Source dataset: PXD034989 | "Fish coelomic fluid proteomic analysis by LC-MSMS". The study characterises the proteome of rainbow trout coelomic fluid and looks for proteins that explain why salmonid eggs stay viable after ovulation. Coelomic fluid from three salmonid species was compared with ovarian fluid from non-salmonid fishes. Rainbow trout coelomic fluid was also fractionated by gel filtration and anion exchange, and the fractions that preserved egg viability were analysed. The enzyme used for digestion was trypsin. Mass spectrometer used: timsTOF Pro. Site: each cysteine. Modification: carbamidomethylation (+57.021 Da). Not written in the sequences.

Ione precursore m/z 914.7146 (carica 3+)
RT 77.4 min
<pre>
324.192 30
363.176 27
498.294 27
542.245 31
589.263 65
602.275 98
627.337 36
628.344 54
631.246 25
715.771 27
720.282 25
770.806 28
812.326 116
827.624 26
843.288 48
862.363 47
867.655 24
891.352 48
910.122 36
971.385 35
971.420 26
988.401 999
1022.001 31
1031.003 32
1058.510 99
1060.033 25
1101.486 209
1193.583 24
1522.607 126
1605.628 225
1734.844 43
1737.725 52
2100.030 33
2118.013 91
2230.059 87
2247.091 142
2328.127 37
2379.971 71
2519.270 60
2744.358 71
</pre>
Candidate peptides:
- SQFPESWM[Oxidation]WEDTTLPECPDQDK	90%
Monoisotopic mass: 2741.1261 Da; Precursor mass error: -1.5 ppm; Cleavages seen: 7 of 21; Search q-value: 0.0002; Observed mass: 2741.122 Da
Matched peaks: 602.275 = y5; 891.352 = y7; 988.401 = y8; 1101.486 = y9; 2379.971 = y19; 589.263 = b5; 862.363 = b7; 971.385 = y8-NH3; 542.245 = y9-H2O++; 1522.607 = b12-H2O; 1737.725 = b14-NH3